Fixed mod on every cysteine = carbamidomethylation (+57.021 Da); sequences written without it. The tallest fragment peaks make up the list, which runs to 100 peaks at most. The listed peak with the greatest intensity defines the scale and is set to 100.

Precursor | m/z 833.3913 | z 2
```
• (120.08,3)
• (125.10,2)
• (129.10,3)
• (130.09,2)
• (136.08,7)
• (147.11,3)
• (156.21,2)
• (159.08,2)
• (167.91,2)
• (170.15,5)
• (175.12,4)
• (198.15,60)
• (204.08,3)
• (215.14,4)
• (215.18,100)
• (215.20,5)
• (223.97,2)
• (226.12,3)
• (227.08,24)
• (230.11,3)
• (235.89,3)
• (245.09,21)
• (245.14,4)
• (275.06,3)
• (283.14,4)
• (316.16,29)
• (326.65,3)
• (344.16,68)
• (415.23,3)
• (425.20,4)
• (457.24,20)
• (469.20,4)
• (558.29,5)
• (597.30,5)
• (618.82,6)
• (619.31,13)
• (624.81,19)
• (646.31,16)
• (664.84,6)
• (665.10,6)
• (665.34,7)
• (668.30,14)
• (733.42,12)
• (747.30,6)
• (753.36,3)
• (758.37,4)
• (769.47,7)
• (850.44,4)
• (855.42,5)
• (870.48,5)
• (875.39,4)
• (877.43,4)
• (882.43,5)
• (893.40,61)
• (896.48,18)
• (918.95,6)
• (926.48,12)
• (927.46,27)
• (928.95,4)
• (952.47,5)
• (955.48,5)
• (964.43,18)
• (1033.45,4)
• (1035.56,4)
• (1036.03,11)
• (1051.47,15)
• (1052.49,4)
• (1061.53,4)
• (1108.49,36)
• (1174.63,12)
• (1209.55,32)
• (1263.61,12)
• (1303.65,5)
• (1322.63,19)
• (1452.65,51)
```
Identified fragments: 344.16 [b3], 893.40 [y7], 1108.49 [y10], 1209.55 [y11], 316.16 [a3], 227.08 [b2-H2O], 245.09 [b2], 457.24 [b4], 1322.63 [y12], 964.43 [y8], 1051.47 [y9], 668.30 [y5], 136.08 [immonium Y], 747.30 [internal PQQDYD], 597.30 [b6-H2O], 558.29 [b5], 875.39 [y7-H2O], 215.14 [internal LT], 469.20 [internal PQQD], 1033.45 [y9-H2O], 425.20 [y3], 129.10 [y1-H2O], 147.11 [y1], 226.12 [internal PQ], 130.09 [y1-NH3], 159.08 [internal TG]
Assignment: (+43.01)-SNVLTGSAPQQDYDK - firm, 99%
Theoretical neutral mass: 1664.7642 Da
Precursor error: +2.3 ppm
Bonds covered: 10 of 14
Taxon: Homo sapiens
Order not fixed by the main ion series: S1-N2, P9-Q10, Q11-D12, Y13-D14

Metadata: The sample analysed here came from Homo sapiens. Sample details: strain: U2OS; treatment: hydroxyurea; time: 24 h; extract: His10-SUMO-2 conjugate purification (denaturing). Enzyme used for proteolysis: trypsin. Fragmented using HCD.